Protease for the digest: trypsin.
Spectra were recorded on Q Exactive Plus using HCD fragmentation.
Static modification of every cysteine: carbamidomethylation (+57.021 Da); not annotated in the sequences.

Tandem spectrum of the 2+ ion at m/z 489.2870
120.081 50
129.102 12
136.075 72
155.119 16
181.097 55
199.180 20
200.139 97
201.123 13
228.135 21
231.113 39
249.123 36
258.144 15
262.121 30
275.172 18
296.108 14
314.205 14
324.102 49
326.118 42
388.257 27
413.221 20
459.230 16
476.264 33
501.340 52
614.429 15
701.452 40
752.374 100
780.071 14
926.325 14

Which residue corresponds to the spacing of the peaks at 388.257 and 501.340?
For a gap of 113.083, the match is leucine or isoleucine (L/I), with residue mass 113.084.

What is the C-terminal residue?
Lysine, symbol K.

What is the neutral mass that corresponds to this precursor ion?
976.559 Da. Working: subtract the proton mass 1.00728 from the m/z, then multiply by 2.

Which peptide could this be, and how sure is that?
EFSILLQK (secure)

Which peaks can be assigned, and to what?
y2 275.17
y3 388.26
y4 501.34
y5 614.43
y6 701.45
y1-H2O 129.10
y2-NH3 258.14
b4-H2O 459.23
a2 249.12
imm. F 120.08

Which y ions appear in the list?
y2, y3, y4, y5 and y6.

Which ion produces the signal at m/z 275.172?
That peak, m/z 275.172, is y2: the last 2 residues (QK), charge 1+.

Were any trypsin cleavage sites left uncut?
Count: 0.

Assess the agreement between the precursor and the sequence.
A theoretical m/z of 489.2869 puts the error at +0.1 ppm.